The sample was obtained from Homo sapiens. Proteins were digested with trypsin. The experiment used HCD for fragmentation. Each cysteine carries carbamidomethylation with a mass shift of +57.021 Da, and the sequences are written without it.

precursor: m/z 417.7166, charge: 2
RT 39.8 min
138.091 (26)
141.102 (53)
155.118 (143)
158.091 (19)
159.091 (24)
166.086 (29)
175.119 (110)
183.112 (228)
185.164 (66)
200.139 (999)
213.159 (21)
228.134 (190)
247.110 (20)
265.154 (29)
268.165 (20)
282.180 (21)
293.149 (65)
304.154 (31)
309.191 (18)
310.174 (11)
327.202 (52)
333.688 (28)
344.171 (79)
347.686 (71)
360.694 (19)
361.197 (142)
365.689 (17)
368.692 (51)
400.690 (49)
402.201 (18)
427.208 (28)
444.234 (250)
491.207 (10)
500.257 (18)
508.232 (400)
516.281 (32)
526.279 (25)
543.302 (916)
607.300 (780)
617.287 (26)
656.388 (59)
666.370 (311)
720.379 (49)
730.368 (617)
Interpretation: NLVM(ox)WR [firm, 99%]
PTMs: oxidation on M4
Elemental formula: C37H59N11O9S
Mass error: -3.8 ppm
Species: Homo sapiens
Measured neutral mass: 833.419 Da
Annotation: 158.091 y1-NH3, 159.091 imm W, 175.119 y1, 185.164 internal LV-CO, 200.139 a2, 213.159 internal LV, 228.134 b2, 247.110 internal VM(ox), 304.154 y4^2, 309.191 b3-H2O, 310.174 b3-NH3, 327.202 b3, 344.171 y2-NH3, 360.694 y5^2, 361.197 y2, 444.234 y3-CH4SO, 491.207 y3-NH3, 508.232 y3, 543.302 y4-CH4SO, 607.300 y4, 656.388 y5-CH4SO, 720.379 y5